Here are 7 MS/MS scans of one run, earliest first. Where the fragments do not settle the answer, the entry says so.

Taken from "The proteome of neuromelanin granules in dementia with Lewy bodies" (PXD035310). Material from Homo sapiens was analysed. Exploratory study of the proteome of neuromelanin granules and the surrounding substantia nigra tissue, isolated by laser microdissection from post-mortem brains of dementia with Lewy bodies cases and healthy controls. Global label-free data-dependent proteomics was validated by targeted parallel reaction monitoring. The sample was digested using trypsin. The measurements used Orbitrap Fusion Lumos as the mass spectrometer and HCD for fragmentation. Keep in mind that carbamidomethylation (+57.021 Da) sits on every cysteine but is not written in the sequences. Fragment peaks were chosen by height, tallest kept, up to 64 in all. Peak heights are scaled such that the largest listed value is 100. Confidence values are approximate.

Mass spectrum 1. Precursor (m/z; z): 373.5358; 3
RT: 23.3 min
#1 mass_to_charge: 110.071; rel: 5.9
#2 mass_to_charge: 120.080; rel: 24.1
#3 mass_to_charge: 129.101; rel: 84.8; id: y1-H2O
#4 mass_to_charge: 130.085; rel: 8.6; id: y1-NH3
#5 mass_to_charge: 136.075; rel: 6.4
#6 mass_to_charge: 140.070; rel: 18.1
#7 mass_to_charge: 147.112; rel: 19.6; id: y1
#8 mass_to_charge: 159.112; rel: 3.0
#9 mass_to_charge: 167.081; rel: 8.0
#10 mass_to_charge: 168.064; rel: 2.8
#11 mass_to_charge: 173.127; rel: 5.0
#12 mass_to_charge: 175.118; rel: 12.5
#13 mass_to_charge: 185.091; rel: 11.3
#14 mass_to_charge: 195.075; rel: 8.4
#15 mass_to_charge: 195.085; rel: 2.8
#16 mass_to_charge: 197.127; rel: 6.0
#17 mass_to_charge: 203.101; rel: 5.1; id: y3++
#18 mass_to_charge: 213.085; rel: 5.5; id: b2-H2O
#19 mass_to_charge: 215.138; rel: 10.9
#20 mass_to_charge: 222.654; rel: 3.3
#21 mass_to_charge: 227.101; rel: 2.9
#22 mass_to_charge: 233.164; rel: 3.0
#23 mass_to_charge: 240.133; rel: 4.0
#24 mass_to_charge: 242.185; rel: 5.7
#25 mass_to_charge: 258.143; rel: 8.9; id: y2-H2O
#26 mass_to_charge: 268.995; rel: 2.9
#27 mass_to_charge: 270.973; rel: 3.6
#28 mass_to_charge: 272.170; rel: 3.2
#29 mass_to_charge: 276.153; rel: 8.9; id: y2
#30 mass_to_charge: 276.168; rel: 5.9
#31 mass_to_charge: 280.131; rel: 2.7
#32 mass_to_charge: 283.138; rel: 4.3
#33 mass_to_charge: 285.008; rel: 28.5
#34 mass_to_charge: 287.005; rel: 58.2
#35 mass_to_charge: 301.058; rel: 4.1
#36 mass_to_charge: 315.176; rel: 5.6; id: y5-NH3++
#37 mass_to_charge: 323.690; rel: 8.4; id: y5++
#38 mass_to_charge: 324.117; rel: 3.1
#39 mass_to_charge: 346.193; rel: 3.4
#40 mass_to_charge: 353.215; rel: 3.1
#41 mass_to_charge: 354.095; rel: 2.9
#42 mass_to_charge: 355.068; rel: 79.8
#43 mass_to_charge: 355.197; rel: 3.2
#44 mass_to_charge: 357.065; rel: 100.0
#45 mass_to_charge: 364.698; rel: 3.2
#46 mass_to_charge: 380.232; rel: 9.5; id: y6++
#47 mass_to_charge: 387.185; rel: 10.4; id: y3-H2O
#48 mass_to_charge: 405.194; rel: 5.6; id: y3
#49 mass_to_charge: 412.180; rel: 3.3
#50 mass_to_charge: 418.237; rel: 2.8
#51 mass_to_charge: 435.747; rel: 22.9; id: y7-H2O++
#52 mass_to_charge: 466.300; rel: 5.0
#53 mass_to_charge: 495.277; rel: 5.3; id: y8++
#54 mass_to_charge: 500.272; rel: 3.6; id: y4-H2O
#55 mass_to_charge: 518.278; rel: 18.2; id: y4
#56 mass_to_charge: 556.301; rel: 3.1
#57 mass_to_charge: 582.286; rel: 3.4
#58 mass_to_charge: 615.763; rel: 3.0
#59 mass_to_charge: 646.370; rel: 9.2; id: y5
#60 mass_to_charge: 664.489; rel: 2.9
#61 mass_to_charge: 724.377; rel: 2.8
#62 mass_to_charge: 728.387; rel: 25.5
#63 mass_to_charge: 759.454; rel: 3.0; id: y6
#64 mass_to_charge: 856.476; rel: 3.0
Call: ETELKLEEK
Confidence in the match: 99%
Other contenders: none found
Mass error: -1.0 ppm | Protein: Microtubule-associated protein 2 (MAP2, P11137)

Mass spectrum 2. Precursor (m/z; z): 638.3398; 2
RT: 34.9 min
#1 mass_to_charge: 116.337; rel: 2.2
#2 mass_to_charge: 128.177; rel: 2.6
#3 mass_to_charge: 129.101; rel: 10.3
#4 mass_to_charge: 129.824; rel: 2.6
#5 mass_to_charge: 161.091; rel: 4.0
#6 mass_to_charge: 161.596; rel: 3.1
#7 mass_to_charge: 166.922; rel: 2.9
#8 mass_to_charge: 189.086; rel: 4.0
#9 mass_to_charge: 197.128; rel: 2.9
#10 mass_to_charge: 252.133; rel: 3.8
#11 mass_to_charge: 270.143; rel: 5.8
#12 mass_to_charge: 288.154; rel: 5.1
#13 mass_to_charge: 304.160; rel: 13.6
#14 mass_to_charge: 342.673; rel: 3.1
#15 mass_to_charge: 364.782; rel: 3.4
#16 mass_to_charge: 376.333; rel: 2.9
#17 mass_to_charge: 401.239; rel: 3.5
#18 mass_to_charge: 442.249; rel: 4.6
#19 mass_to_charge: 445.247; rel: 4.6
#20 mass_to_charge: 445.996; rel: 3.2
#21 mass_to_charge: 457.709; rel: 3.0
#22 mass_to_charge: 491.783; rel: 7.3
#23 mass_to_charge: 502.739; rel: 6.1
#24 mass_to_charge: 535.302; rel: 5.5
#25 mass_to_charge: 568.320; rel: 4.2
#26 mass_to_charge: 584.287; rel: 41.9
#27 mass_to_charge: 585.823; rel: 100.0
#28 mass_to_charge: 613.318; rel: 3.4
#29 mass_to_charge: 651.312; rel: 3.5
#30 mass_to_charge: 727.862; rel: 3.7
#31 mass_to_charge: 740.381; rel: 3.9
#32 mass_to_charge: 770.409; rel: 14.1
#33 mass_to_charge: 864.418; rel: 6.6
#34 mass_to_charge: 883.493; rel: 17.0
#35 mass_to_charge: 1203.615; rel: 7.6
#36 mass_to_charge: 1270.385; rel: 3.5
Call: none found

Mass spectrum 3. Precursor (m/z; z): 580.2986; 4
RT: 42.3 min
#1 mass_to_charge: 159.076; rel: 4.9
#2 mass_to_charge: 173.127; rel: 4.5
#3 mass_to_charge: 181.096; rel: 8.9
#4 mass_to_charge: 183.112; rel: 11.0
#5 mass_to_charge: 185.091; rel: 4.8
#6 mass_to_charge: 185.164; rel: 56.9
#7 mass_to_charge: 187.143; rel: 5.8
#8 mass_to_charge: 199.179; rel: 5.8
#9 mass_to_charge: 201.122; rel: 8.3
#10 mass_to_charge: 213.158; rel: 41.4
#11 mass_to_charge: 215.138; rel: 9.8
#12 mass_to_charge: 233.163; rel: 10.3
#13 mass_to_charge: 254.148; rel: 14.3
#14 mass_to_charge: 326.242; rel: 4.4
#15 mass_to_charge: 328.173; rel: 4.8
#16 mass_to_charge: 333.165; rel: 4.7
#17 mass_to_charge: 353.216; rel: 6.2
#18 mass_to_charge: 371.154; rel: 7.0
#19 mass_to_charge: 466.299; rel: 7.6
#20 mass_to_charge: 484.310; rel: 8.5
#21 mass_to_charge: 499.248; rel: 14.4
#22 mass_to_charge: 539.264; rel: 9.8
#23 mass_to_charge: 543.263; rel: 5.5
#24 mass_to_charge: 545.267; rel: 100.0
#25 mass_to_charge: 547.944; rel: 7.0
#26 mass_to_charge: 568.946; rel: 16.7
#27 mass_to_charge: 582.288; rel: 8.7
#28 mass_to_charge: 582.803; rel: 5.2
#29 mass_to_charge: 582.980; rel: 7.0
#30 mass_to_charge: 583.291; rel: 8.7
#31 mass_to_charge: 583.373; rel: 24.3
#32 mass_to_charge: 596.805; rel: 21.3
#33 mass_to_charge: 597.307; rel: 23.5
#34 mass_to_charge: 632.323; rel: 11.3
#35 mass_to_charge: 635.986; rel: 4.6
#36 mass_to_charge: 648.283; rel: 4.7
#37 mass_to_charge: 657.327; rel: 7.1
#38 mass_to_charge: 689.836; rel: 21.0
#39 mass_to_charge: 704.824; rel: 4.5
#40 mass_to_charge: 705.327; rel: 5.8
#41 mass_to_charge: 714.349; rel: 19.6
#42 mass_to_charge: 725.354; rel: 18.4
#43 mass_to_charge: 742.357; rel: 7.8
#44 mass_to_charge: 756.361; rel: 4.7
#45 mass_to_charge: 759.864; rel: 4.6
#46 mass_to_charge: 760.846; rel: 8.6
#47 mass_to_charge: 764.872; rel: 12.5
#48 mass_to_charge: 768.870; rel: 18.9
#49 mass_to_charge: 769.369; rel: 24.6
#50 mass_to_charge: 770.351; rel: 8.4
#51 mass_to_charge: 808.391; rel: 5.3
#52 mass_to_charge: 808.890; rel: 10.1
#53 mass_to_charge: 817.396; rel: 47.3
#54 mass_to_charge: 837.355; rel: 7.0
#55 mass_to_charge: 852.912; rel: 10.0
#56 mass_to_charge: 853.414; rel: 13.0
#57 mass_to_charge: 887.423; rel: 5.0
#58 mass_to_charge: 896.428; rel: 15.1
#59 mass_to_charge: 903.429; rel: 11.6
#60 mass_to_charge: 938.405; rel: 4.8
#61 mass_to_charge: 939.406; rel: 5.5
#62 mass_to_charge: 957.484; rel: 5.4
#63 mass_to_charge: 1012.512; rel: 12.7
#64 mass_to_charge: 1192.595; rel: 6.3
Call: unassigned

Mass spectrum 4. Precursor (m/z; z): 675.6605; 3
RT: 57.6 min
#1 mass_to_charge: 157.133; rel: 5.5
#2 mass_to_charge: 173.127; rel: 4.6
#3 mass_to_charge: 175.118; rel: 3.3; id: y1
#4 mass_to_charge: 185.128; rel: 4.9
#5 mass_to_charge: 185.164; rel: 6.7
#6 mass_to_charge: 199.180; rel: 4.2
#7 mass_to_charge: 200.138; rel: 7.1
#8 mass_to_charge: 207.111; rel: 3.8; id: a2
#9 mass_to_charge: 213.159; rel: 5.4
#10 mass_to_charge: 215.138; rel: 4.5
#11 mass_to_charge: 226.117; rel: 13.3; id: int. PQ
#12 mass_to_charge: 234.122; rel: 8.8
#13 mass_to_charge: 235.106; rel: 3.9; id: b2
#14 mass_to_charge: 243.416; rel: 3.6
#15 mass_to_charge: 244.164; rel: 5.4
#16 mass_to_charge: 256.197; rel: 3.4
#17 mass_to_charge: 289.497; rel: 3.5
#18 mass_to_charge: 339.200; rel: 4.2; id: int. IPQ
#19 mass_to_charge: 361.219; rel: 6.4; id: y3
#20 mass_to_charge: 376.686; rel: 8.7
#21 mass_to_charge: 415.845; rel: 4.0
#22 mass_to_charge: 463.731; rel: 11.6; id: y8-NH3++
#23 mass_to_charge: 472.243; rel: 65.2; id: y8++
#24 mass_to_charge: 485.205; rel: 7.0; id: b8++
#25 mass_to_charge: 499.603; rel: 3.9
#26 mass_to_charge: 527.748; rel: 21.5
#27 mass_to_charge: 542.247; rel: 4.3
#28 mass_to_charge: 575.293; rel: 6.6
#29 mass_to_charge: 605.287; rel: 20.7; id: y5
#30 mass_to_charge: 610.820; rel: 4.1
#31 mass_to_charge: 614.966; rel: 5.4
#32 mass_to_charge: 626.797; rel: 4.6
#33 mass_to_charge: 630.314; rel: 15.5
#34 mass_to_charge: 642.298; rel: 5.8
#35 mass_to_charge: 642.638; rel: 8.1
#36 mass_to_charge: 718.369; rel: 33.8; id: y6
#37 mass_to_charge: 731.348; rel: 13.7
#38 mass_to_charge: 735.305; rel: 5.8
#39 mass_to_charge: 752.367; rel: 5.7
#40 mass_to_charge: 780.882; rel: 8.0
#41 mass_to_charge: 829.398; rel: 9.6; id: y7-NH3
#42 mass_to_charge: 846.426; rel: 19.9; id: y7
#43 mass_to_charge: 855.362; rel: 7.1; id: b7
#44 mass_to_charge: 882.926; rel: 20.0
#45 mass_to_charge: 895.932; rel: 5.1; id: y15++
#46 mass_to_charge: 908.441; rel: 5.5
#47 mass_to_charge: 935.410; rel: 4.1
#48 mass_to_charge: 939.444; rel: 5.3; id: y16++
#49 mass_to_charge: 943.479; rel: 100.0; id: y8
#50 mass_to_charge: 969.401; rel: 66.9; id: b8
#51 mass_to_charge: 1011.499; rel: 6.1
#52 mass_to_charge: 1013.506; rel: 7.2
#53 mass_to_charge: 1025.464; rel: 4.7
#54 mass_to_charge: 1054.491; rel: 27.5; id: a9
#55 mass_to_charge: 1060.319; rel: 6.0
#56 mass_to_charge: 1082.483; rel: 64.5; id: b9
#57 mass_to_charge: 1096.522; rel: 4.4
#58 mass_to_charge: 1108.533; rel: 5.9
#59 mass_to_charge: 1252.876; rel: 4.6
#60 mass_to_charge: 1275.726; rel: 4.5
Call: FSGYREDNIPQLEDVSR
Confidence in the match: 99%
Other contenders: none found
Mass error: -0.1 ppm | Protein: Tyrosine 3-monooxygenase (TH, P07101)

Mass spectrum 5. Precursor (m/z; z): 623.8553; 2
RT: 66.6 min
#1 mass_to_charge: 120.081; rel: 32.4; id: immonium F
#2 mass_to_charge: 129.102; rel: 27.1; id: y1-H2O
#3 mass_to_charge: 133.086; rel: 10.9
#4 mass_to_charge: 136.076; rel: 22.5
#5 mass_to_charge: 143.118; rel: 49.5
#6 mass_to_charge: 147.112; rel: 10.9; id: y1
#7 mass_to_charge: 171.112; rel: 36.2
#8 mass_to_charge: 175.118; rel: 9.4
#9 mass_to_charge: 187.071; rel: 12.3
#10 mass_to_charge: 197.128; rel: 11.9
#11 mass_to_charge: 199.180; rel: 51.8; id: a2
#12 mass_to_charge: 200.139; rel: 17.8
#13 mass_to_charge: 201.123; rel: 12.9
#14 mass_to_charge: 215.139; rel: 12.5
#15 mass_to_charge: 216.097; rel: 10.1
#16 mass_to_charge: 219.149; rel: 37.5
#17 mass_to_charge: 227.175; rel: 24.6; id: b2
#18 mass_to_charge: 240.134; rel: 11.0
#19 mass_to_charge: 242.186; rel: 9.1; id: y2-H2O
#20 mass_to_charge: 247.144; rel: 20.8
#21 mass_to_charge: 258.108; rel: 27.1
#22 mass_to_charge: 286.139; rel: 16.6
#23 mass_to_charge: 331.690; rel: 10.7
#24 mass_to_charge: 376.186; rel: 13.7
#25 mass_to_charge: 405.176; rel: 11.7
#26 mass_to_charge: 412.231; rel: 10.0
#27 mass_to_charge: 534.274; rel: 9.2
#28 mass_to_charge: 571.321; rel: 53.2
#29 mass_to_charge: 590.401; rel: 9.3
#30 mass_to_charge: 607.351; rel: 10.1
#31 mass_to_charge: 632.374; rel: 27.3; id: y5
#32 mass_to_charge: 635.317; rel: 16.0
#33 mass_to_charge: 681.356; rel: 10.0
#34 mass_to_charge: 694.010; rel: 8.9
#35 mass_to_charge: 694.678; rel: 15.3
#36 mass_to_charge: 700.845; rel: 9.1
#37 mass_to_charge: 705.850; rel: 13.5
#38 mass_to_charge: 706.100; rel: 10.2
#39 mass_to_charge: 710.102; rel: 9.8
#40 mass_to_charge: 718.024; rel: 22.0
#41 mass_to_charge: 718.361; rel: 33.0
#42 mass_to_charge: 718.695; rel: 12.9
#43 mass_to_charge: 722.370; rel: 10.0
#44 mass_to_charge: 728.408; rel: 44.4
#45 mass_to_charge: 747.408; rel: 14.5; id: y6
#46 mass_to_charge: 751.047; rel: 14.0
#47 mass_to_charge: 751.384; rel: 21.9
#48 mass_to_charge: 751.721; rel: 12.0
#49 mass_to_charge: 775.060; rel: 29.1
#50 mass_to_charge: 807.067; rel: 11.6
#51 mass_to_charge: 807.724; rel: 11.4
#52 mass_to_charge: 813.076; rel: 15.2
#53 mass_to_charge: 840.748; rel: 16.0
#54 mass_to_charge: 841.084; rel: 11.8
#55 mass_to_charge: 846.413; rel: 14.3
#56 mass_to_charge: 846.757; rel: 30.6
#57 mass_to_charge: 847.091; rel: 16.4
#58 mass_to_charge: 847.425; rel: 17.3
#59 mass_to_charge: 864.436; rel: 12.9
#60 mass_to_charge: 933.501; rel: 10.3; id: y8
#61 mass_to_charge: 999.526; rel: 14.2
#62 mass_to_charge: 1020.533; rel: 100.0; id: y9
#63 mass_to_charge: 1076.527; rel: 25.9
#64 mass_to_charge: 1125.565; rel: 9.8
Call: LISSVDPQFLK
Confidence in the match: 80%
Other contenders: anything else, 20%

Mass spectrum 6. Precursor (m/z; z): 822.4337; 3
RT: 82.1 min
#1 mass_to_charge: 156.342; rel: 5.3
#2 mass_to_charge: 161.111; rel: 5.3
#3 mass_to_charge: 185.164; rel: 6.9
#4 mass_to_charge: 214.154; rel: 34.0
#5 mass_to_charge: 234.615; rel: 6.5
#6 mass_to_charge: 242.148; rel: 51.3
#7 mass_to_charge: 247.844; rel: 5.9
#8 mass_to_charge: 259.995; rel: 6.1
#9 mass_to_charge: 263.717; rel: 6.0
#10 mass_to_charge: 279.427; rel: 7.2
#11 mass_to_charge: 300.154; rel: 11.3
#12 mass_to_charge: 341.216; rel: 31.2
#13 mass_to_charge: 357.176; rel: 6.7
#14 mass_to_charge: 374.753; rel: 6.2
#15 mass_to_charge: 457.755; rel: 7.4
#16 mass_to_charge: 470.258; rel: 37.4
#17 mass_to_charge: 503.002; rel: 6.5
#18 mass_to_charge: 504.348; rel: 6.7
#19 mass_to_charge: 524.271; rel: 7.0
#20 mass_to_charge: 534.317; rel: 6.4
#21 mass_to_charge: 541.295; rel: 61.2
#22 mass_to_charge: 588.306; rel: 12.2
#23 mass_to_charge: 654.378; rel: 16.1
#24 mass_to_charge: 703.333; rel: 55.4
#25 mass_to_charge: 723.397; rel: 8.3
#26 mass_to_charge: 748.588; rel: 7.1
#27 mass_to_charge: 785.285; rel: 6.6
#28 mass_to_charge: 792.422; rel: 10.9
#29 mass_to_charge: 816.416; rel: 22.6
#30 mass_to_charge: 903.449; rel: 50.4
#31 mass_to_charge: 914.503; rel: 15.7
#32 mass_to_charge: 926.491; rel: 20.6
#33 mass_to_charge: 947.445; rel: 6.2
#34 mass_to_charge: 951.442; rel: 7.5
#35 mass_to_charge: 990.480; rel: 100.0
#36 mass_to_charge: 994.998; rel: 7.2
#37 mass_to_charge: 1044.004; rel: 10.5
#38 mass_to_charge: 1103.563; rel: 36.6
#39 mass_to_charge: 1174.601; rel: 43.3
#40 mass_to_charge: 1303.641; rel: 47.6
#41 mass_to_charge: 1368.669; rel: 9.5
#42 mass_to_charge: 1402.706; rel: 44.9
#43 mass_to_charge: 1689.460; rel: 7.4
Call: unknown

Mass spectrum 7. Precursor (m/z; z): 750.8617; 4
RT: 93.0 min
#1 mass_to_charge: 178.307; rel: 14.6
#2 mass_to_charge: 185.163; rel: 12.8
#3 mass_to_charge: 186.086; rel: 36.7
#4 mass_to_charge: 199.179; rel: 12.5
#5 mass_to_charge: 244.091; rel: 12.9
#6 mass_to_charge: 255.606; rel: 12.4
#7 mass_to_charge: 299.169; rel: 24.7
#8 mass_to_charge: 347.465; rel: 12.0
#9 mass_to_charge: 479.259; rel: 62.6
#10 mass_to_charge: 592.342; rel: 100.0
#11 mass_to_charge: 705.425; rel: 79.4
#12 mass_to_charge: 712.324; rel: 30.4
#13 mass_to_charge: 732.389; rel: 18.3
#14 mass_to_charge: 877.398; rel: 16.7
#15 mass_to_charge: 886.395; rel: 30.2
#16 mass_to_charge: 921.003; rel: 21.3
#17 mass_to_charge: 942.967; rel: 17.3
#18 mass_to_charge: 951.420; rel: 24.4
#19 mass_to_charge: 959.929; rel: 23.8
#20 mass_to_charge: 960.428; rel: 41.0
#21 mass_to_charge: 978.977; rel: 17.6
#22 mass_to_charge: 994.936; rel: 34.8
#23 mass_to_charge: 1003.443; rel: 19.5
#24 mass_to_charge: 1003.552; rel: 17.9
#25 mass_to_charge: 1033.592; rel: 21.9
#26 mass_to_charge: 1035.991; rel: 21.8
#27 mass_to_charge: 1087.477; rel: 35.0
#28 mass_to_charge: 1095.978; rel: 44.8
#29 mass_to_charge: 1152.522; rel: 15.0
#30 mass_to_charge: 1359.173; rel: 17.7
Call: unassigned